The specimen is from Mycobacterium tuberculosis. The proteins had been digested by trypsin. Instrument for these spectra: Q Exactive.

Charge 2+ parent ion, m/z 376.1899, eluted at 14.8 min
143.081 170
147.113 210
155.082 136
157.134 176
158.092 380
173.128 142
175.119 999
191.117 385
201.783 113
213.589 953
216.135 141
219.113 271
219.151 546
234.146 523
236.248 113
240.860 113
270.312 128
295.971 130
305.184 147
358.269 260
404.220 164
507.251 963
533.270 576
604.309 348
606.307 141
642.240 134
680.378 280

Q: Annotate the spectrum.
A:
y1 +R: 175.119
y4 +AAS: 404.220
y5 +E: 533.270
y6 +A: 604.309
b2 +FA: 219.113
y1-NH3: 158.092
a2: 191.117

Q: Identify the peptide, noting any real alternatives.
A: FAEAASR
Certainty: 98%
Lower-ranked matches: nothing close

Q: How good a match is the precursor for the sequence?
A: Error in ppm: -1.1 (calculated m/z 376.1903).

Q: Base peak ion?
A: The peak at m/z 175.119 comes from y1, that is, the last residue (R), charge 1+.

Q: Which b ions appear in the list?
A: b2.

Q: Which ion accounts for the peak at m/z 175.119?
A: m/z: 175.119 | Ion: y1 | Description: the last residue (R), charge 1+